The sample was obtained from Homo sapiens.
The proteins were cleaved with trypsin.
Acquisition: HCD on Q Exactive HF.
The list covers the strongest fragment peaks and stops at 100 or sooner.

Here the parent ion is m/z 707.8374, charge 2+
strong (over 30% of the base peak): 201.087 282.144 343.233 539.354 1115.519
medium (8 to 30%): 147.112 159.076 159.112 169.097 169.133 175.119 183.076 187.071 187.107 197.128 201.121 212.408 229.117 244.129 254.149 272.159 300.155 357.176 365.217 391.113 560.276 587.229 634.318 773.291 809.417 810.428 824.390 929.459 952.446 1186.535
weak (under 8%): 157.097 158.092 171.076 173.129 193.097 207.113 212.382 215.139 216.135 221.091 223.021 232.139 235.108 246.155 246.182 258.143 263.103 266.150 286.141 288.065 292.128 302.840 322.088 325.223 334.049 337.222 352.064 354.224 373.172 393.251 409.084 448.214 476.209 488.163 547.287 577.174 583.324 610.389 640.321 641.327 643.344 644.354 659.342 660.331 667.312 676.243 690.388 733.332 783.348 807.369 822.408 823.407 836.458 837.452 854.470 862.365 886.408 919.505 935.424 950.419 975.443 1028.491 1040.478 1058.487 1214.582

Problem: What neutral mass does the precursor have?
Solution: The expression (m/z − 1.00728) × 2 evaluates to 1413.660 Da.

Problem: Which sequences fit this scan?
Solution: VEAYQW(kyn)SVSEGR
Reliability: 90%

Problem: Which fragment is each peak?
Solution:
  158.092 y1-NH3
  175.119 y1
  201.121 a2
  229.117 b2
  232.139 y2
  272.159 a3
  282.144 b3-H2O
  300.155 b3
  373.172 int. VSEG
  448.214 y4
  547.287 y5
  634.318 y6
  807.369 y7-NH3
  824.390 y7
  935.424 y8-NH3
  950.419 b8-NH3
  952.446 y8
  1115.519 y9
  1186.535 y10

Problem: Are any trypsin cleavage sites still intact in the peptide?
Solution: The peptide contains none.